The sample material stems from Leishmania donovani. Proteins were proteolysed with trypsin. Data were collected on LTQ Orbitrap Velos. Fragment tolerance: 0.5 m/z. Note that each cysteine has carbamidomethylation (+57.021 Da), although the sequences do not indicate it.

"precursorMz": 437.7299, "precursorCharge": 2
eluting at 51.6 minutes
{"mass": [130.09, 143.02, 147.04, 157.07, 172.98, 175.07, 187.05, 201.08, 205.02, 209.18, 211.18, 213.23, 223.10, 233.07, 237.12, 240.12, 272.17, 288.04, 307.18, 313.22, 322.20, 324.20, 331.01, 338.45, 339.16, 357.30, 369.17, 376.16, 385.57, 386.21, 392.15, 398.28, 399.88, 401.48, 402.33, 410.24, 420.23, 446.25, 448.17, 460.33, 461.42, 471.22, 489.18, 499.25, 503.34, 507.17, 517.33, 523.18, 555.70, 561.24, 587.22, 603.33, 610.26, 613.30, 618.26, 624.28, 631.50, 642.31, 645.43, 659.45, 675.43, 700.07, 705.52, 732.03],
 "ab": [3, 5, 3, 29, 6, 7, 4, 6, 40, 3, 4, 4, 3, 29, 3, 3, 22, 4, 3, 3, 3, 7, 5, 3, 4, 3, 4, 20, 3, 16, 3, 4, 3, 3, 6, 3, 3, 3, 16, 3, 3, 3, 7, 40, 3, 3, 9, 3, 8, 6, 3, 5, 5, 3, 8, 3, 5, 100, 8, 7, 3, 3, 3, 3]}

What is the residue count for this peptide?
7 residues.

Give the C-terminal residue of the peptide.
R (arginine).

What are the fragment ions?
157.07 y1-H2O | 175.07 y1 | 205.02 a2 | 233.07 b2 | 272.17 y2 | 369.17 y3-NH3 | 376.16 b3 | 386.21 y3 | 471.22 b4-H2O | 489.18 b4 | 499.25 y4 | 603.33 b5 | 624.28 y5-H2O | 642.31 y5

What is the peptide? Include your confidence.
  TME[+14.0157]LNPR 90%

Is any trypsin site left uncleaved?
Zero.